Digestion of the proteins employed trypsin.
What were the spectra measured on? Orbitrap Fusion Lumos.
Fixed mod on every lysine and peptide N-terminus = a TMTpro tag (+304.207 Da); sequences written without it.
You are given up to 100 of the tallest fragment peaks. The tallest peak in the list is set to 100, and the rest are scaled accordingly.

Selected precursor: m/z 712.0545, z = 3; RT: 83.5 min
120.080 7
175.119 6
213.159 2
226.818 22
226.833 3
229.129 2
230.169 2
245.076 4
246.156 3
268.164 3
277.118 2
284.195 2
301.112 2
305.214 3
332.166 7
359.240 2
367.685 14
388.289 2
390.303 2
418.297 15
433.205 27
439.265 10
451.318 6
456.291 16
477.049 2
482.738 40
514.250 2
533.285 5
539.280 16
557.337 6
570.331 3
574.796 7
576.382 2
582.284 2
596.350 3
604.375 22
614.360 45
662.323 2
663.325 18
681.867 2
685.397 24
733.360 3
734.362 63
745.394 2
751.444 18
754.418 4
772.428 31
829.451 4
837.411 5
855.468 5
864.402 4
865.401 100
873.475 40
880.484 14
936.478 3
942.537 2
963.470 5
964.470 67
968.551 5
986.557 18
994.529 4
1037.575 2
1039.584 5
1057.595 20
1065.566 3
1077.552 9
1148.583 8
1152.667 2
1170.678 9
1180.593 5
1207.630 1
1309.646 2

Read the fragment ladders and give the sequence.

For precursor m/z 712.0545 and charge 3+: neutral mass 2133.142 Da.

y ions, from the C-terminus, starting at water plus a proton (19.018):
y1 175.119: +156.101 = R
y2 246.156: +71.037 = A
y3 359.240: +113.084 = L/I
y4 456.291: +97.051 = P
y5 557.337: +101.046 = T
y6 614.360: +57.023 = G
y7 685.397: +71.037 = A
y8 772.428: +87.031 = S
y9 873.475: +101.047 = T
y10 986.557: +113.082 = L/I
y11 1057.595: +71.038 = A
y12 1170.678: +113.083 = L/I
Taking the last y ion from MH+ leaves 963.47 = an unread stretch

The b series is read from the N-terminus and starts from a proton (1.007):
b(n) 663.325: +662.318 = an unread stretch
b(n) 734.362: +71.037 = A
b(n) 865.401: +131.039 = M
b(n) 964.470: +99.069 = V
b(n) 1077.552: +113.082 = L/I
b(n) 1148.583: +71.031 = A

Result: <662.318>AMVLALTSAGTPLAR, incomplete where a mass is shown. Mass does not tell L from I, so L stands for either.

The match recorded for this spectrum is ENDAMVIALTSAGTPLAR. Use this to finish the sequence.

662.318 Da is [TMTpro]-END, whose residues add up to 662.320.
Its calculated mass is 2133.142 Da, and the precursor gives 2133.142.

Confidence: very strong, 99%
Peak annotations: y(1) at 175.12, internal VI at 213.16, y(2)-NH3 at 229.13, y(2) at 246.16, internal VIA at 284.20, internal NDA at 301.11, cleaved tag at 305.21, y(3) at 359.24, y(4)-NH3 at 439.27, y(4) at 456.29, y(5) at 557.34, y(6)-H2O at 596.35, y(6) at 614.36, b(3) at 663.33, y(7) at 685.40, b(4) at 734.36, y(8)-H2O at 754.42, y(8) at 772.43, a(5) at 837.41, y(9)-H2O at 855.47, b(5) at 865.40, y(9) at 873.48, a(6) at 936.48, b(6) at 964.47, y(10)-H2O at 968.55, y(10) at 986.56, y(11)-H2O at 1039.58, y(11) at 1057.60, b(7) at 1077.55, b(8) at 1148.58, y(12)-H2O at 1152.67, y(12) at 1170.68